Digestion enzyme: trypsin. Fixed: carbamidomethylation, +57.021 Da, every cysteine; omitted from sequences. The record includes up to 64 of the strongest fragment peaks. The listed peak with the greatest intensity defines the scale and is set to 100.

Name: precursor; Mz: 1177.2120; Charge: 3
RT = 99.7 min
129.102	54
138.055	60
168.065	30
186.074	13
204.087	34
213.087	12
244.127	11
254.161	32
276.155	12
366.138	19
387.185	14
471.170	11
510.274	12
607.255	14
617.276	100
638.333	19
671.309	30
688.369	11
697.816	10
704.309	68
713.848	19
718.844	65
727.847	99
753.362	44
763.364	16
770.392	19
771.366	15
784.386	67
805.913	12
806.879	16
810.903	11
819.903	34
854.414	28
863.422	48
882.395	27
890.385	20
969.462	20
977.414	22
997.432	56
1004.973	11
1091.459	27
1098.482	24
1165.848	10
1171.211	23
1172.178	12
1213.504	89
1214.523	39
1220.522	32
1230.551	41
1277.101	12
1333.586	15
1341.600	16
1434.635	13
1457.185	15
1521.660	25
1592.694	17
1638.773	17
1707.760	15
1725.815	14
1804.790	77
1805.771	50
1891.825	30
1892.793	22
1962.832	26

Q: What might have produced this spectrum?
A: RPAGQQDEDTDKLLASPDASTLENSWSPDEEK
Assignment confidence: 99%
Alternatives: none

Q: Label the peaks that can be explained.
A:
  129.102 y1-H2O
  213.087 int. PD
  244.127 int. DK
  254.161 b2
  276.155 y2
  387.185 y3-H2O
  471.170 int. PDEE
  510.274 b5
  607.255 b11++
  617.276 y5
  638.333 b6
  671.309 b12++
  704.309 y6
  718.844 b13-H2O++
  727.847 b13++
  753.362 b7
  784.386 b14++
  810.903 b15-H2O++
  819.903 b15++
  854.414 b16-H2O++
  863.422 b16++
  882.395 b8
  890.385 y7
  969.462 b18++
  977.414 y8
  997.432 b9
  1004.973 b19++
  1091.459 y9
  1098.482 b10
  1171.211 precursor-H2O+++
  1213.504 b11
  1220.522 y10
  1277.101 b24++
  1333.586 y11
  1341.600 b12
  1434.635 y12
  1457.185 b27++
  1521.660 y13
  1592.694 y14
  1707.760 y15
  1725.815 b16
  1804.790 y16
  1891.825 y17
  1962.832 y18